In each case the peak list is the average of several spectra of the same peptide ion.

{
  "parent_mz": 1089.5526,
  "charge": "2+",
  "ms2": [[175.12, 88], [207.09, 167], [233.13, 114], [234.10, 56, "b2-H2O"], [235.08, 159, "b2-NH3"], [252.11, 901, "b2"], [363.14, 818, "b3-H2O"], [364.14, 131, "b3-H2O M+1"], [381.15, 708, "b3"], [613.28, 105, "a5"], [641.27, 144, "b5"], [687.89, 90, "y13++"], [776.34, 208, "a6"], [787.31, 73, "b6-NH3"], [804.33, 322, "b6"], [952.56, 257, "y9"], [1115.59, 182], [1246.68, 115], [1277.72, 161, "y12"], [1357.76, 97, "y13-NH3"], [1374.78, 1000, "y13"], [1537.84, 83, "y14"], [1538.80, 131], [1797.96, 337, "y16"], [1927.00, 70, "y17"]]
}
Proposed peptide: HNEPYYPPVEPARPVGDLK (highly likely)
Mods: none
Elemental formula: C100H148N26O29
Monoisotopic mass: 2177.0906 Da
Explained intensity: 88%
Stretches of unproven order: H1-N2, P4-Y5, P8-E10, P11-K19

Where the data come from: Sample origin: Escherichia coli. Peptides were fragmented with HCD.